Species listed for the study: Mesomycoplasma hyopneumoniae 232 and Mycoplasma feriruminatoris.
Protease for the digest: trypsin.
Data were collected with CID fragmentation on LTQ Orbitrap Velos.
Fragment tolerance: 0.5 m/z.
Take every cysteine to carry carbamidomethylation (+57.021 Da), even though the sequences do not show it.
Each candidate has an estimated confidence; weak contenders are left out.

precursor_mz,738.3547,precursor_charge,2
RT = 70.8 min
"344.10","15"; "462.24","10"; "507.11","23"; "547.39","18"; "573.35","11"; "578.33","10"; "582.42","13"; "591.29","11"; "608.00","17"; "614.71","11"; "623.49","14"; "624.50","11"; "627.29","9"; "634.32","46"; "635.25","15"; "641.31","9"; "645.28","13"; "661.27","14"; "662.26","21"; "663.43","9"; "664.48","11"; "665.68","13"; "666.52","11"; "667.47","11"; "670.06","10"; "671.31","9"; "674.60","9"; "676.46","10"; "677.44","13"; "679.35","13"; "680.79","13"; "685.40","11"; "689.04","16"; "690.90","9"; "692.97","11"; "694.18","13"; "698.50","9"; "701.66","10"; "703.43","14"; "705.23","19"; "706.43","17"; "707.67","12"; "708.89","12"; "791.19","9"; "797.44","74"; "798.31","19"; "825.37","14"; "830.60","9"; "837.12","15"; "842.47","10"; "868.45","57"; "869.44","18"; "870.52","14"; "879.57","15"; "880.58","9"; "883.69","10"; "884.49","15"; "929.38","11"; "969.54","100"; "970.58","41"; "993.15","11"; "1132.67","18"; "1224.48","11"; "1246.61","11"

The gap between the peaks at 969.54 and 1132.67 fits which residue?
A gap of 163.13 fits tyrosine (Y), residue mass 163.06.

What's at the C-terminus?
K = lysine.

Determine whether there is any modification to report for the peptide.
No modifications to list.

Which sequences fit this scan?
DNNYTAYSSILSK (prob. 0.99)

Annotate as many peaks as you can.
547.39 -> y5, 634.32 -> y6, 797.44 -> y7, 868.45 -> y8, 969.54 -> y9, 1132.67 -> y10, 1246.61 -> y11, 680.79 -> y12(2+), 344.10 -> b3, 507.11 -> b4, 679.35 -> b6, 929.38 -> b8, 591.29 -> b5-17, 661.27 -> b6-18, 662.26 -> b6-17, 1224.48 -> b11-18, 635.25 -> y6 isotope, 663.43 -> b6-17 isotope, 798.31 -> y7 isotope, 869.44 -> y8 isotope, 970.58 -> y9 isotope